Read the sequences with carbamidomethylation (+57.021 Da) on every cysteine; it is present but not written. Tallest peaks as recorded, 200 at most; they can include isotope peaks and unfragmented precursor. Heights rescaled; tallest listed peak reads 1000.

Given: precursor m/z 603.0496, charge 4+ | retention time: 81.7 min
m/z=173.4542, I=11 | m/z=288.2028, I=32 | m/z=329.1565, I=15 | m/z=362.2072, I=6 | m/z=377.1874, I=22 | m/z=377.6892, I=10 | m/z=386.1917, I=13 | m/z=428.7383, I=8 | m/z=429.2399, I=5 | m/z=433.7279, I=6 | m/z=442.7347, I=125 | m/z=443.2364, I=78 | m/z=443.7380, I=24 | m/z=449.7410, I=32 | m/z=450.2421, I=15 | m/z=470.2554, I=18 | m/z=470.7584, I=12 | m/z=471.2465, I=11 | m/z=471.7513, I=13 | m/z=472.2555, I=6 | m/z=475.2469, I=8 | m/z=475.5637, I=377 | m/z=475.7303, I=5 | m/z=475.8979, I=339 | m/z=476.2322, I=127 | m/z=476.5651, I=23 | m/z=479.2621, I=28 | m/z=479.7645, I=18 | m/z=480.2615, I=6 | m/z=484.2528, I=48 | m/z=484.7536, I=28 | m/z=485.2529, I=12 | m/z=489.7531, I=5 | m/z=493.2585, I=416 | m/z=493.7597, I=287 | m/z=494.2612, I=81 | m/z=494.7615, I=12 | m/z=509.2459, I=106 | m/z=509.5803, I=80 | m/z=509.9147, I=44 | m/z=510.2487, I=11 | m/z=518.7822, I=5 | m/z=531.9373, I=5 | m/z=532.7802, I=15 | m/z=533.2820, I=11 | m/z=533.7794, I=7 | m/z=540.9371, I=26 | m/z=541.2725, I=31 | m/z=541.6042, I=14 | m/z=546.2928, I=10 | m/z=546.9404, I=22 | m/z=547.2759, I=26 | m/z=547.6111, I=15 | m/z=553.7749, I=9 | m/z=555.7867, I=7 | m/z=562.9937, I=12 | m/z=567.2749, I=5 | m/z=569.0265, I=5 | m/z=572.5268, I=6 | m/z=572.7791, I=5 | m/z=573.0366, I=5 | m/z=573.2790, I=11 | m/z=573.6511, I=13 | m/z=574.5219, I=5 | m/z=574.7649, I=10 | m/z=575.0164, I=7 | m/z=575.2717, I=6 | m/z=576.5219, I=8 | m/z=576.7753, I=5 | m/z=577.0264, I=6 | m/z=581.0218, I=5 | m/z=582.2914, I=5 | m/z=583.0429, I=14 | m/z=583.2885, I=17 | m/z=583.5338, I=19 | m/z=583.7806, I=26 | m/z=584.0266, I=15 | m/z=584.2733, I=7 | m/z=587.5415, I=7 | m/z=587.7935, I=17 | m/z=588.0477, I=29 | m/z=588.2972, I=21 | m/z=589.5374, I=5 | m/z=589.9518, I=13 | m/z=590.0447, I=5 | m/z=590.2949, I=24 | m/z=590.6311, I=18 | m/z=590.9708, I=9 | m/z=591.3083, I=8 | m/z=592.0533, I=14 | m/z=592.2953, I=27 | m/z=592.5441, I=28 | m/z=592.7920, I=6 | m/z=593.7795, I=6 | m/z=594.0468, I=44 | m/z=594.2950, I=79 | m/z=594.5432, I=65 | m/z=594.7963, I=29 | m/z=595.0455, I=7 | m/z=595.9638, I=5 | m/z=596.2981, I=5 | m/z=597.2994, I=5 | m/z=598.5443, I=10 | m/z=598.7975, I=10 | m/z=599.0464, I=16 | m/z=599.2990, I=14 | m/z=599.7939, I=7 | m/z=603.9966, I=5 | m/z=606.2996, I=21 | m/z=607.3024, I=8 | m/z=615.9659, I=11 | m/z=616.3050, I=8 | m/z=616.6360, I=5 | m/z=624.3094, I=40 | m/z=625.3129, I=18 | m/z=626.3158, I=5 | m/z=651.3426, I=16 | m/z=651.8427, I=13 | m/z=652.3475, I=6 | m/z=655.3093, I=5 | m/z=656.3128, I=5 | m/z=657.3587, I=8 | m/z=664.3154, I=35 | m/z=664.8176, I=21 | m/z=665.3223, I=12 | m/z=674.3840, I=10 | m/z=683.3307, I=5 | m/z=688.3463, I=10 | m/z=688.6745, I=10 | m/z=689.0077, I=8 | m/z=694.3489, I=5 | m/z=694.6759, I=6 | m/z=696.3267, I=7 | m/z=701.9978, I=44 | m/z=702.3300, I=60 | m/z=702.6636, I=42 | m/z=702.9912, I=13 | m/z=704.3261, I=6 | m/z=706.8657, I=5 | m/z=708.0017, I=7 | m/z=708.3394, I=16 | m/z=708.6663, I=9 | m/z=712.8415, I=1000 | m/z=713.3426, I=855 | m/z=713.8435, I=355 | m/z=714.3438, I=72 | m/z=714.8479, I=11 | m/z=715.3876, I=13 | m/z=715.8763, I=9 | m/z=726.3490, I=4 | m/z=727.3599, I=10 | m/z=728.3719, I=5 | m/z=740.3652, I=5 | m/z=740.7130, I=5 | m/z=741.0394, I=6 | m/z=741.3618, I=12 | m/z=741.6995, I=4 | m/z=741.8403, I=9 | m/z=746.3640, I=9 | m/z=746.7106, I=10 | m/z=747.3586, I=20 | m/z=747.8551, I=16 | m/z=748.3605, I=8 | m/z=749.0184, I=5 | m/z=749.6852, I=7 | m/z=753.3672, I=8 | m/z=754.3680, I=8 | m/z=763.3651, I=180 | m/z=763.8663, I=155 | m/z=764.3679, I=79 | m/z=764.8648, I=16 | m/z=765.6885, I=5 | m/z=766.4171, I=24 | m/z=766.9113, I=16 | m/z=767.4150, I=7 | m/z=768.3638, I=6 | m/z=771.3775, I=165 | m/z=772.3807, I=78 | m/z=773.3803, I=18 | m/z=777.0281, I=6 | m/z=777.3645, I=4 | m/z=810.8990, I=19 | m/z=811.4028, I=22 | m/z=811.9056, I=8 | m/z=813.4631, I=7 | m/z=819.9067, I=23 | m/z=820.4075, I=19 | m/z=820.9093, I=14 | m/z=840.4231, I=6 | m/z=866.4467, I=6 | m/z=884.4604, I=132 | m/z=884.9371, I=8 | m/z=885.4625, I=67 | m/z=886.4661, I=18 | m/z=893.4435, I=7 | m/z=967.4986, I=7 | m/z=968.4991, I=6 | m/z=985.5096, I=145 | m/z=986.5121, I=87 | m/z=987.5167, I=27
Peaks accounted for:
| m/z | ion |
|---|---|
| 288.2028 | y2 +LR |
| 546.2928 | y4 +EE |
| 674.3840 | y5 +K |
| 449.7410 | y7 2+ +SH |
| 664.3154 | y11 2+ |
| 712.8415 | y12 2+ +P |
| 475.5637 | y12 3+ |
| 763.3651 | y13 2+ +T |
| 509.2459 | y13 3+ |
| 819.9067 | y14 2+ +L |
| 546.9404 | y14 3+ |
| 893.4435 | y15 2+ +F |
| 595.9638 | y15 3+ |
| 694.3489 | y18 3+ +PPT |
| 329.1565 | b2 +[Carbamyl]-ER |
| 624.3094 | b5 +PPT |
| 771.3775 | b6 +F |
| 386.1917 | b6 2+ |
| 884.4604 | b7 +L |
| 442.7347 | b7 2+ |
| 985.5096 | b8 +T |
| 493.2585 | b8 2+ |
| 708.0017 | b18 3+ |
| 657.3587 | y5-NH3 |
| 655.3093 | y11-H2O 2+ |
| 704.3261 | y12-NH3 2+ |
| 810.8990 | y14-H2O 2+ |
| 753.3672 | b6-H2O |
| 377.1874 | b6-H2O 2+ |
| 866.4467 | b7-H2O |
| 433.7279 | b7-H2O 2+ |
| 967.4986 | b8-H2O |
| 484.2528 | b8-H2O 2+ |
| 532.7802 | b9-H2O 2+ |
| 683.3307 | b12-NH3 2+ |
| 747.3586 | b13-H2O 2+ |
| 598.5443 | precursor-H2O 4+ |
| 598.7975 | precursor-NH3 4+ |
| 362.2072 | int TFL |
| 377.6892 | b6-H2O 2+ iso1 |
| 443.2364 | b7 2+ iso1 |
| 443.7380 | b7 2+ iso2 |
| 450.2421 | y7 2+ iso1 |
| 475.8979 | y12 3+ iso1 |
| 476.2322 | y12 3+ iso2 |
| 476.5651 | y12 3+ iso3 |
| 484.7536 | b8-H2O 2+ iso1 |
| 485.2529 | b8-H2O 2+ iso2 |
| 493.7597 | b8 2+ iso1 |
| 494.2612 | b8 2+ iso2 |
| 494.7615 | b8 2+ iso3 |
| 509.5803 | y13 3+ iso1 |
| 509.9147 | y13 3+ iso2 |
| 510.2487 | y13 3+ iso3 |
| 533.2820 | b9-H2O 2+ iso1 |
| 533.7794 | b9-H2O 2+ iso2 |
| 547.2759 | y14 3+ iso1 |
| 547.6111 | y14 3+ iso2 |
| 596.2981 | y15 3+ iso1 |
| 599.0464 | precursor-NH3 4+ iso1 |
| 599.2990 | precursor-NH3 4+ iso2 |
| 625.3129 | b5 iso1 |
| 626.3158 | b5 iso2 |
| 664.8176 | y11 2+ iso1 |
| 665.3223 | y11 2+ iso2 |
| 708.3394 | b18 3+ iso1 |
| 713.3426 | y12 2+ iso1 |
| 713.8435 | y12 2+ iso2 |
| 714.3438 | y12 2+ iso3 |
| 747.8551 | b13-H2O 2+ iso1 |
| 748.3605 | b13-H2O 2+ iso2 |
| 763.8663 | y13 2+ iso1 |
| 764.3679 | y13 2+ iso2 |
| 764.8648 | y13 2+ iso3 |
| 772.3807 | b6 iso1 |
| 773.3803 | b6 iso2 |
| 811.4028 | y14-H2O 2+ iso1 |
| 811.9056 | y14-H2O 2+ iso2 |
| 820.4075 | y14 2+ iso1 |
| 820.9093 | y14 2+ iso2 |
| 885.4625 | b7 iso1 |
| 886.4661 | b7 iso2 |
| 968.4991 | b8-H2O iso1 |
| 986.5121 | b8 iso1 |
| 987.5167 | b8 iso2 |
Possible identities: {"[Carbamyl]-ERPPTFLTPEGNESHKEELR": "55%", "anything else": "45%"}

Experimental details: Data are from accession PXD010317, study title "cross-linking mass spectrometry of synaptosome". Sample origin: Mus musculus. Conditions of this sample: run type: fraction series; strain: C57BL/6; material: hippocampus; extract: synaptosome fraction; treatment: DSSO cross-linking; fraction: SCX fraction 18. Digestion of the proteins employed trypsin. These are CID spectra acquired on LTQ Orbitrap Elite.